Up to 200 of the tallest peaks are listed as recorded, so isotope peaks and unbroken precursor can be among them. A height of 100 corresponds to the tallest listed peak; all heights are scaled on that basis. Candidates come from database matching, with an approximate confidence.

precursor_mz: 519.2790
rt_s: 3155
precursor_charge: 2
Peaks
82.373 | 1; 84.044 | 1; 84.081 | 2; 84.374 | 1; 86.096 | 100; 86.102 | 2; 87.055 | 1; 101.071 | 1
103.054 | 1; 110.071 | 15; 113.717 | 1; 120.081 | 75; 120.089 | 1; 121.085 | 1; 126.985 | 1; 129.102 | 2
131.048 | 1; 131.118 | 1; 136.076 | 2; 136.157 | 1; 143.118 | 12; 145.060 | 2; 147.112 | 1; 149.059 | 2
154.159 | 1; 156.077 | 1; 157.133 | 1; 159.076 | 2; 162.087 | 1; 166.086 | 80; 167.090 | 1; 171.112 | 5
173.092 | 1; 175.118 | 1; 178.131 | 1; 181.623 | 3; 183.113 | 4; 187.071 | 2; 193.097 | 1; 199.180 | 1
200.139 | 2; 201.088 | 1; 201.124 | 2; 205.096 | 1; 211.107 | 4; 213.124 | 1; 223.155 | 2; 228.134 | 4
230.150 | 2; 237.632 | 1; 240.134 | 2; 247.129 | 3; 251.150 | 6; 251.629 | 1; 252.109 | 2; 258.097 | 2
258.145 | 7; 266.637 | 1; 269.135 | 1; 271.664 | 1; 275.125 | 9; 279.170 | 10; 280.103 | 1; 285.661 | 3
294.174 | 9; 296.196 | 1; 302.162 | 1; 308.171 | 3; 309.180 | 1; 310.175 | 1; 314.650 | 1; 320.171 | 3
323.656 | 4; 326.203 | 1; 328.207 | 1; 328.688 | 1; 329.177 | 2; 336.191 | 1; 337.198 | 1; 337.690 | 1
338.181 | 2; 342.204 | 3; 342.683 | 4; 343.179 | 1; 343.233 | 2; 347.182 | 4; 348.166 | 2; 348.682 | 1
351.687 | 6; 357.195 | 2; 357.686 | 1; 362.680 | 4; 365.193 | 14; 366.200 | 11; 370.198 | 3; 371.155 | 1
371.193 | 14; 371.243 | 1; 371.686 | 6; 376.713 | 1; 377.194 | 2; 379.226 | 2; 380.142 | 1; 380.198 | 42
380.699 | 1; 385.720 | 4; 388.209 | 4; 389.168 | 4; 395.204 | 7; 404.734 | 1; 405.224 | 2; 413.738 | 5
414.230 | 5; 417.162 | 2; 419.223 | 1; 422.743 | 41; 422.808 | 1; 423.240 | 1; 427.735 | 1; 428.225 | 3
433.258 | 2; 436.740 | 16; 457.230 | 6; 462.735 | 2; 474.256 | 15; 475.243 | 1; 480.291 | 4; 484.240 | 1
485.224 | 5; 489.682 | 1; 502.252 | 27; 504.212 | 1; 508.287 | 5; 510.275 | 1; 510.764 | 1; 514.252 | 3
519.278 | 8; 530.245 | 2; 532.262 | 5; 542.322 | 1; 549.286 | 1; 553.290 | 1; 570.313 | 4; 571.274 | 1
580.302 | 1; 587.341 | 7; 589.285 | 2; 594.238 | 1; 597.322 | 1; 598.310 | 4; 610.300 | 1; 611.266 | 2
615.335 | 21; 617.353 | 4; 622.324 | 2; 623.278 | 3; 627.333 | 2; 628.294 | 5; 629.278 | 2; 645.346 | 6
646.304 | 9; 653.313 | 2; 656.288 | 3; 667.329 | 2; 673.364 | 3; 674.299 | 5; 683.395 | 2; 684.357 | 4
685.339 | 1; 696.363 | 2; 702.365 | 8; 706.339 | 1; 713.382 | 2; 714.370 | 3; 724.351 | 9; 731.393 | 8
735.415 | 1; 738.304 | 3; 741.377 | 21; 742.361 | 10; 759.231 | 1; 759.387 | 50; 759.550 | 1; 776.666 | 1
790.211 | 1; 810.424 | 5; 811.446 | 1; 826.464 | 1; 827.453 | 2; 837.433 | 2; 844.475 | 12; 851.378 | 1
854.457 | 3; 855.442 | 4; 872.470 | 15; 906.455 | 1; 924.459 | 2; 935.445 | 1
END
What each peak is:
* 86.096 = immonium L/I
* 87.055 = immonium N
* 110.071 = immonium H
* 120.081 = immonium F
* 121.085 = immonium F isotope
* 143.118 = internal GL-CO
* 145.060 = internal SG
* 166.086 = y1
* 167.090 = y1 isotope
* 171.112 = internal GL
* 183.113 = internal LS-H2O
* 200.139 = a2
* 201.124 = internal LS
* 211.107 = b2-NH3
* 223.155 = internal HL-CO
* 228.134 = b2
* 240.134 = internal LSG-H2O
* 247.129 = internal HH-CO
* 251.150 = internal HL
* 251.629 = b4 2+
* 252.109 = internal NH
* 258.145 = internal LSG
* 275.125 = internal HH
* 279.170 = y2
* 308.171 = b5 2+
* 320.171 = internal HLS-H2O
* 336.191 = y3
* 338.181 = internal HLS
* 342.683 = b6-H2O 2+
* 347.182 = b3-H2O
* 348.166 = b3-NH3
* 351.687 = b6 2+
* 365.193 = b3
* 371.193 = b7-H2O 2+
* 371.686 = b7-NH3 2+
* 380.198 = b7 2+
* 380.699 = b7 2+ isotope
* 388.209 = internal HHL
* 389.168 = internal NHH
* 395.204 = internal HLSG
* 427.735 = b8-H2O 2+
* 428.225 = b8-NH3 2+
* 436.740 = b8 2+
* 462.735 = y8 2+
* 474.256 = a4
* 475.243 = internal HHLS
* 484.240 = b4-H2O
* 485.224 = b4-NH3
* 502.252 = b4
* 510.275 = parent-H2O 2+
* 510.764 = parent-NH3 2+
* 519.278 = parent 2+
* 587.341 = a5
* 597.322 = b5-H2O
* 598.310 = b5-NH3
* 615.335 = b5
* 673.364 = y6
* 684.357 = b6-H2O
* 685.339 = b6-NH3
* 702.365 = b6
* 731.393 = a7
* 741.377 = b7-H2O
* 742.361 = b7-NH3
* 759.387 = b7
* 810.424 = y7
* 844.475 = a8
* 854.457 = b8-H2O
* 855.442 = b8-NH3
* 872.470 = b8
* 906.455 = y8-H2O
* 924.459 = y8
Sequences that fit:
  LNHHLSGLF 99%
Monoisotopic mass: 1036.5454 Da; Mass error: -1.9 ppm; Intensity explained: 71%; Bonds covered: 8 of 8; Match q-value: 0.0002; Specificity: one end was not made by the enzyme

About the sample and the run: Sample species: Arabidopsis thaliana. Experimental condition: genotype: DCS2 overexpression (YFP tag); treatment: immunoprecipitation bait DCS2 (YFP tag). Proteins were proteolysed with trypsin. Run on Orbitrap Fusion, fragmented with HCD.